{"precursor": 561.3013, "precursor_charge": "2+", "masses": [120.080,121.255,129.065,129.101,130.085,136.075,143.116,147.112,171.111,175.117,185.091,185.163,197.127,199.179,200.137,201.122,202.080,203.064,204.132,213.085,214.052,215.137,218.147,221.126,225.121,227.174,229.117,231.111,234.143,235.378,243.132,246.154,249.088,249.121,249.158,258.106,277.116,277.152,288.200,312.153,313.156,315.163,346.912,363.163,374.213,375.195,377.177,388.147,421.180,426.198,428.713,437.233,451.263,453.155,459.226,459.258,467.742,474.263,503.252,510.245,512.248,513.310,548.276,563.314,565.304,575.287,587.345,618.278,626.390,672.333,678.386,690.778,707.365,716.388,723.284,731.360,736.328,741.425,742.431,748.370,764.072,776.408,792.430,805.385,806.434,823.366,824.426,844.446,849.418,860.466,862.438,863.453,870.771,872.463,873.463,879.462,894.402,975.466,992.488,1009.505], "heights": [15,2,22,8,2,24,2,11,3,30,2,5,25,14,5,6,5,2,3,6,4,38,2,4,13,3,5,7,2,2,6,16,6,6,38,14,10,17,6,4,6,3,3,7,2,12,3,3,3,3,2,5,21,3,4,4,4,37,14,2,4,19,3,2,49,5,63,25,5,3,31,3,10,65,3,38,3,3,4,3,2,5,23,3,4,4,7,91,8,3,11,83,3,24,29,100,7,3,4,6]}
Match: ELSNINYLR
Chance of being right: 0.99
Modified residues: none
Molecular formula: C49H80N14O16
Monoisotopic mass: 1120.5877 Da
Precursor mass error: +0.3 ppm
Order not fixed by the main ion series: E1-L2
Peak identities: 136.075: Imm-Y, 175.117: y1+, 215.137: a2+, 225.121: b2-H2O+, 243.132: b2+, 288.200: y2+, 312.153: b3-H2O+, 315.163: int(LSN), 426.198: b4-H2O+, 451.263: y3+, 548.276: y4-NH3+, 565.304: y4+, 678.386: y5+, 792.430: y6+, 862.438: y7-NH3+, 879.462: y7+

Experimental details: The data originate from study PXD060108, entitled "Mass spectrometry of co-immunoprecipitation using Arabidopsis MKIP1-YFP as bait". The sample originates from Arabidopsis thaliana. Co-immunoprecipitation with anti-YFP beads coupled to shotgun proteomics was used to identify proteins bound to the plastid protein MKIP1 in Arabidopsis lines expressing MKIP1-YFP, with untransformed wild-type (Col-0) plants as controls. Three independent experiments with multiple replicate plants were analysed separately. Sample details: strain: Col-0; extract: anti-YFP co-immunoprecipitate. Enzyme: trypsin. The instrument in this experiment was Q Exactive. Note that fragments of known charge are reported as if singly charged.